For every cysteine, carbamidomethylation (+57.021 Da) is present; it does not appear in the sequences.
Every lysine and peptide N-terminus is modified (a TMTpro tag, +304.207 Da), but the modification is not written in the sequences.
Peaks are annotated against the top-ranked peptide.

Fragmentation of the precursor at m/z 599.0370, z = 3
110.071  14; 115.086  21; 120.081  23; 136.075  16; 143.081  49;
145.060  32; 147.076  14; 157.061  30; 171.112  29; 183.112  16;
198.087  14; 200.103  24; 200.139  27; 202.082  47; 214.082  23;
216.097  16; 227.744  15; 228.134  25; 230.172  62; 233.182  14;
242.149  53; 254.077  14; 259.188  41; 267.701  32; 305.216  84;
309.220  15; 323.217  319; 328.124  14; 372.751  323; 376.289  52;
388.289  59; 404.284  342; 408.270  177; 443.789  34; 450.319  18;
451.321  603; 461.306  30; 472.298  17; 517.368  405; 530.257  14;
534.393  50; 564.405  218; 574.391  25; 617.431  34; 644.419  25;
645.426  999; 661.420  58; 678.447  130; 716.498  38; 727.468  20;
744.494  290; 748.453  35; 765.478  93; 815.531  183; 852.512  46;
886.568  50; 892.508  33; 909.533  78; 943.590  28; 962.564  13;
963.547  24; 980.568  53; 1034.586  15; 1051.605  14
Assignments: 451.321 = y1 +K, 564.405 = y2 +L, 678.447 = y3 +N, 765.478 = y4 +S, 852.512 = y5 +S, 909.533 = y6 +G, 980.568 = y7 +A, 1051.605 = y8 +A, 404.284 = b1 +V, 517.368 = b2 +I, 645.426 = b3 +Q, 744.494 = b4 +V, 815.531 = b5 +A, 886.568 = b6 +A, 943.590 = b7 +G, 661.420 = y3-17, 748.453 = y4-17, 892.508 = y6-17, 962.564 = y7-18, 963.547 = y7-17, 1034.586 = y8-17, 727.468 = b4-17, 376.289 = a1, 617.431 = a3, 716.498 = a4, 115.086 = int(AA-28), 143.081 = int(AA), 145.060 = int(GS), 171.112 = int(VA), 198.087 = int(AGS-18), 200.103 = int(AAG), 200.139 = int(QV-28), 202.082 = int(SN), 216.097 = int(AGS), 228.134 = int(QV), 242.149 = int(IQ), 305.216 = whole tag
Top candidate: VIQVAAGSSNLK (prob. 0.99)
Modified residues: only the fixed ones
Chemical formula: C67[13C]14H141N17[15N]4O23
Calculated monoisotopic mass: 1794.0860 Da
Share of listed intensity explained: 75%
Bond coverage: 11 of 11
Protein: Aldehyde dehydrogenase, mitochondrial (ALDH2, P05091)
Measured neutral mass: 1794.089 Da
Residues whose order the peaks leave open: none

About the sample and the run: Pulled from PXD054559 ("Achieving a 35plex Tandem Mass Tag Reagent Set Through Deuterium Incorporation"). The sample under study is from Homo sapiens. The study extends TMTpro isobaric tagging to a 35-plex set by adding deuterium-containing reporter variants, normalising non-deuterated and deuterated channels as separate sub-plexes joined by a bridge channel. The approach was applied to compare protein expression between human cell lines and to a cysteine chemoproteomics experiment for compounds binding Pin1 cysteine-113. The sample: material: cells. Digestion protease: trypsin. Method used for fragmentation: HCD.